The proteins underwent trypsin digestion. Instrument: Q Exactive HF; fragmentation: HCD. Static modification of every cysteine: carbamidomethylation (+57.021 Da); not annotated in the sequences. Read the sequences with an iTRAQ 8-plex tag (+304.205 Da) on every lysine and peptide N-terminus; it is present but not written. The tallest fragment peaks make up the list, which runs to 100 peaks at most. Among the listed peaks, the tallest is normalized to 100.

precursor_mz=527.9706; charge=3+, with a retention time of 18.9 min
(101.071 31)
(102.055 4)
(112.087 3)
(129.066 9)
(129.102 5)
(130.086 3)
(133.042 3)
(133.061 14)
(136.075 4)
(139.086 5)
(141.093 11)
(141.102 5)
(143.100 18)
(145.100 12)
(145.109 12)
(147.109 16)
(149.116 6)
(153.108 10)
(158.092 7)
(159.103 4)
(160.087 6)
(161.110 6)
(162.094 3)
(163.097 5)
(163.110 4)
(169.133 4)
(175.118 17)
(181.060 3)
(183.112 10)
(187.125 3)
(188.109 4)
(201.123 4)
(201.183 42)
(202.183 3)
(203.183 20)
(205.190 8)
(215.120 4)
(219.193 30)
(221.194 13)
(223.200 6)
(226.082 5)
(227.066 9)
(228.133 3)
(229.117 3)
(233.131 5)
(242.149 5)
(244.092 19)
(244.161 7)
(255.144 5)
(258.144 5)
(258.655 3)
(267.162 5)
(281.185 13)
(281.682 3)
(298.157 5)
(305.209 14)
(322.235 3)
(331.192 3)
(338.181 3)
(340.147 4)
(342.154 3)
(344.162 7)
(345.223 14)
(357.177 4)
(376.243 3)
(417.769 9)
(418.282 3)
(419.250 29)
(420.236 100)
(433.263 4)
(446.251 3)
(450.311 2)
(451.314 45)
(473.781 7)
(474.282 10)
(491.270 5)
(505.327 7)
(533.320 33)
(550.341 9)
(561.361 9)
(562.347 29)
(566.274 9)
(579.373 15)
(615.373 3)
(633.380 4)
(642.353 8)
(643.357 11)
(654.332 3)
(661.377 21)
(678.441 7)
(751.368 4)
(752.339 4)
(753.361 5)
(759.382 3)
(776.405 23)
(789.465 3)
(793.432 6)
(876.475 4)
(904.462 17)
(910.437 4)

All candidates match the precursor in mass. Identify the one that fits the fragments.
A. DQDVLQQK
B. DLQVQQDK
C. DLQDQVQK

It's C: DLQDQVQK. Ion types: b and y; matched: 3 for A, 4 for B and 8 for C.

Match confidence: very high
Annotated peaks: 451.314 (y1), 579.373 (y2), 678.441 (y3), 420.236 (b1), 533.320 (b2), 661.377 (b3), 776.405 (b4), 904.462 (b5), 561.361 (y2-18), 562.347 (y2-17), 789.465 (y4-17), 759.382 (b4-17), 505.327 (a2), 633.380 (a3), 357.177 (int(LQD)), 101.071 (Imm-Q), 305.209 (cleaved tag)